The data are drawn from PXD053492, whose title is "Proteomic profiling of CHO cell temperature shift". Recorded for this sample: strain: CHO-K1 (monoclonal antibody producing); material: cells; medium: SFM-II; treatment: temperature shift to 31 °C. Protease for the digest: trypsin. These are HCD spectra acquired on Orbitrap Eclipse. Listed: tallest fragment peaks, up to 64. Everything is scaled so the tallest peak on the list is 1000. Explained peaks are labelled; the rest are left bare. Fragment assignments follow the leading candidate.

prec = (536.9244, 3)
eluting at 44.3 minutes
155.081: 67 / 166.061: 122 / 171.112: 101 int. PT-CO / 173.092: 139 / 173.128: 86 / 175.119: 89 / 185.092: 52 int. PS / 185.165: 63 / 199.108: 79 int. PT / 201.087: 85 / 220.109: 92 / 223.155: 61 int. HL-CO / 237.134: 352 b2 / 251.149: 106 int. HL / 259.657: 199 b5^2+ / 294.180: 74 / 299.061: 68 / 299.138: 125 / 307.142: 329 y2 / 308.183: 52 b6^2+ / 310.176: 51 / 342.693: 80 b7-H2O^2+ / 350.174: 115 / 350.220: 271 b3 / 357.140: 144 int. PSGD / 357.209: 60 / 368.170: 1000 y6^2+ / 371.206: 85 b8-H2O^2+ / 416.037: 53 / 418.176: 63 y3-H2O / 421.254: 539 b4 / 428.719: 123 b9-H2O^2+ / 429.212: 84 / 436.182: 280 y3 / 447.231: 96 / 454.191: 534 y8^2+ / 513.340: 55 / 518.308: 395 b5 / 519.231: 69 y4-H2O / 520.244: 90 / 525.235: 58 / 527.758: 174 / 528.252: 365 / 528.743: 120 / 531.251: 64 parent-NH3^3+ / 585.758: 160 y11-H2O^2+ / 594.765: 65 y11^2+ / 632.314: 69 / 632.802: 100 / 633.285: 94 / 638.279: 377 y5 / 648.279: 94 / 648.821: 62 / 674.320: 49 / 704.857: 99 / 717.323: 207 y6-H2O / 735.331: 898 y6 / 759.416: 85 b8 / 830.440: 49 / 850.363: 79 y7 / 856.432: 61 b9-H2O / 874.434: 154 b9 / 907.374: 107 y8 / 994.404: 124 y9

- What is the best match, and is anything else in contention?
  VHLAPPSGDPTTEC(cam)K [99%]

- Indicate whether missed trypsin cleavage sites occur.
  None.

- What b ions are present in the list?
  b2, b3, b4, b5, b6, b8 and b9.